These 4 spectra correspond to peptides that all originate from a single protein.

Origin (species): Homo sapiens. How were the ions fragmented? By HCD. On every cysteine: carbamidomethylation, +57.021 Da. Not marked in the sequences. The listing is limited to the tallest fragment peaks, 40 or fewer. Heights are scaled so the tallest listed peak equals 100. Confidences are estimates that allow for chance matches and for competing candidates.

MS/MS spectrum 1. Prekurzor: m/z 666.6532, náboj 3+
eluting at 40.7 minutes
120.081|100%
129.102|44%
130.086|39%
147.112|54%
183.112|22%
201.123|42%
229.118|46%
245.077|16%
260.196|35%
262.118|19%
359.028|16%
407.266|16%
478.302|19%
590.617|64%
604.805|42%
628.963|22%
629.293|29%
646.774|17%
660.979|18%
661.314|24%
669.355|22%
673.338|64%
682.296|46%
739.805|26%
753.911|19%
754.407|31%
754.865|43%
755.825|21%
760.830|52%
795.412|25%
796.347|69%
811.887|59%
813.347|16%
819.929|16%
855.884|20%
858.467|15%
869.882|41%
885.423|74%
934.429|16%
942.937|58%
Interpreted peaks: 120.081 is F immonium, 129.102 is y1-H2O, 130.086 is y1-NH3, 147.112 is y1, 201.123 is a2, 229.118 is b2, 260.196 is y2, 262.118 is internal-FN, 407.266 is y3, 478.302 is y4, 590.617 is y14^3, 604.805 is y10^2, 628.963 is y15^3, 629.293 is y15^3 iso1, 660.979 is precursor-NH3^3, 661.314 is precursor-NH3^3 iso1, 673.338 is y11^2, 754.865 is y12^2, 760.830 is b12^2, 795.412 is y7, 796.347 is b13^2, 811.887 is y13^2, 869.882 is b14^2, 885.423 is y14^2, 934.429 is y15-NH3^2, 942.937 is y15^2
Candidate: LDFNYHRQEGMEAFLK, high

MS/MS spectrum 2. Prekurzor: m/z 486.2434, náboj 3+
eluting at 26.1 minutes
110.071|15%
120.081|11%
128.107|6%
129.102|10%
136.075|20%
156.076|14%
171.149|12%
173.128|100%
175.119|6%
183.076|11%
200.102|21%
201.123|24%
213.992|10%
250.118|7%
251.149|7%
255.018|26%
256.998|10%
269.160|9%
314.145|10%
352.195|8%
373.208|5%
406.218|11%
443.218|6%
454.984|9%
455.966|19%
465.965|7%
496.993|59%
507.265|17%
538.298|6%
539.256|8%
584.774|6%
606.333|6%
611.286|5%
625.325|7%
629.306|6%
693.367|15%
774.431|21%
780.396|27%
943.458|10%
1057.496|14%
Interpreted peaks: 110.071 is H immonium, 136.075 is Y immonium, 156.076 is y1, 173.128 is a2, 200.102 is internal-AQ, 201.123 is b2, 251.149 is y2-H2O, 269.160 is y2, 314.145 is internal-AQN, 352.195 is internal-THL, 406.218 is y3, 507.265 is y4, 584.774 is y10-NH3^2, 606.333 is y5, 693.367 is y6, 780.396 is y7, 943.458 is y8, 1057.496 is y9
Candidate: TVAQNYSSVTHLH, high

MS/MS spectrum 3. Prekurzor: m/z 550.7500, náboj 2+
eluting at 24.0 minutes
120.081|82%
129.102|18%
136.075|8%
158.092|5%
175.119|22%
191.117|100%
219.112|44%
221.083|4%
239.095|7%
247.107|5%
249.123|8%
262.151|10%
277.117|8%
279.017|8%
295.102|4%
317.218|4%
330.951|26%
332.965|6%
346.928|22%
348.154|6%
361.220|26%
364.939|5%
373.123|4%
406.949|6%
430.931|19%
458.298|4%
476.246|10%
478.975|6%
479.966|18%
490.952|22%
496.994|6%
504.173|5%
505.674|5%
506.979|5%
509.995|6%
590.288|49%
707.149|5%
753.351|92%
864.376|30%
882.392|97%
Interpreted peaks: 120.081 is F immonium, 136.075 is Y immonium, 158.092 is y1-NH3, 175.119 is y1, 191.117 is a2, 219.112 is b2, 249.123 is internal-FE-CO, 262.151 is y2, 277.117 is internal-FE, 348.154 is b3, 361.220 is y3, 476.246 is y4, 590.288 is y5, 753.351 is y6, 864.376 is y7-H2O, 882.392 is y7
Candidate: AFEYNN(deam)VSR, high

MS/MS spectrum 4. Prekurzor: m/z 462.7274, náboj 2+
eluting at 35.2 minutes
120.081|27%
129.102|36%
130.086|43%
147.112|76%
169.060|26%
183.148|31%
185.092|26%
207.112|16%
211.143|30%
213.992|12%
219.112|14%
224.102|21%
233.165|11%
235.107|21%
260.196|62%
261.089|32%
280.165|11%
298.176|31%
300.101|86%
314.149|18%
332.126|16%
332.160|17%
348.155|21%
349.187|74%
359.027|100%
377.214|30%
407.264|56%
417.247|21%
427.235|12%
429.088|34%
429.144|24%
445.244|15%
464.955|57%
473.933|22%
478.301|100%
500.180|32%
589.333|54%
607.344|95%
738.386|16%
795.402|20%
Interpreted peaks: 120.081 is F immonium, 129.102 is y1-H2O, 130.086 is y1-NH3, 147.112 is y1, 169.060 is b2-H2O, 219.112 is internal-AF, 260.196 is y2, 261.089 is internal-ME, 300.101 is b3-H2O, 332.126 is internal-MEA, 348.155 is internal-EAF, 407.264 is y3, 429.144 is b4-H2O, 478.301 is y4, 500.180 is b5-H2O, 589.333 is y5-H2O, 607.344 is y5, 738.386 is y6, 795.402 is y7
Candidate: EGMEAFLK, high

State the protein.
Carboxypeptidase M (CPM, P14384).

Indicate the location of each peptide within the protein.
LDFNYHRQEGMEAFLK (18-33), EGMEAFLK (26-33), TVAQNYSSVTHLH (34-46), AFEYNNVSR (159-167).

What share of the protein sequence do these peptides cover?
9% (38 of 443 residues).